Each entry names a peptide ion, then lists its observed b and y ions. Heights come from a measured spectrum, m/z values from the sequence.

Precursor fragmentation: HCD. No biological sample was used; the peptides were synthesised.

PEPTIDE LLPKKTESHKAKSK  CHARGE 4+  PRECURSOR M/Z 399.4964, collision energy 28
147.113 Th / 3 <y1>
227.175 Th / 7 <b2>
234.145 Th / 2 <y2>
393.235 Th / 3 <y7++>
433.277 Th / 4 <y4>
456.937 Th / 100 <y12+++>
494.631 Th / 9 <y13+++>
508.280 Th / 6 <y9++>
561.372 Th / 4 <y5>
572.328 Th / 20 <y10++>
636.375 Th / 8 <y11++>

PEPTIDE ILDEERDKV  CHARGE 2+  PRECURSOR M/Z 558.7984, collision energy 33
118.086 Th / 1 <y1>
227.175 Th / 12 <b2>
246.181 Th / 3 <y2>
342.202 Th / 4 <b3>
361.208 Th / 1 <y3>
388.201 Th / 3 <y6++>
445.714 Th / 6 <y7++>
500.259 Th / 1 <b8++>
502.256 Th / 21 <y8++>
517.309 Th / 5 <y4>
646.352 Th / 10 <y5>
756.389 Th / 1 <b6>
775.394 Th / 21 <y6>
871.416 Th / 3 <b7>
890.421 Th / 100 <y7>
999.511 Th / 3 <b8>
1003.505 Th / 42 <y8>

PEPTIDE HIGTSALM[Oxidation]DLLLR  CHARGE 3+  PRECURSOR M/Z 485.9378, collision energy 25
175.119 Th / 11 <y1>
251.150 Th / 7 <b2>
257.689 Th / 2 <y4++>
284.148 Th / 3 <b6++>
288.203 Th / 16 <y2>
308.172 Th / 1 <b3>
315.203 Th / 1 <y5++>
340.690 Th / 12 <b7++>
388.720 Th / 21 <y6++>
401.287 Th / 39 <y3>
409.219 Th / 2 <b4>
414.208 Th / 13 <b8++>
445.262 Th / 19 <y7++>
471.721 Th / 8 <b9++>
480.781 Th / 1 <y8++>
496.251 Th / 10 <b5>
514.371 Th / 24 <y4>
524.297 Th / 1 <y9++>
528.263 Th / 3 <b10++>
567.289 Th / 100 <b6>
584.805 Th / 1 <b11++>
629.398 Th / 86 <y5>
680.373 Th / 64 <b7>
776.433 Th / 62 <y6>
827.408 Th / 2 <b8>
889.518 Th / 5 <y7>
942.435 Th / 14 <b9>
960.555 Th / 1 <y8>
1047.587 Th / 1 <y9>
1055.519 Th / 2 <b10>
1168.603 Th / 1 <b11>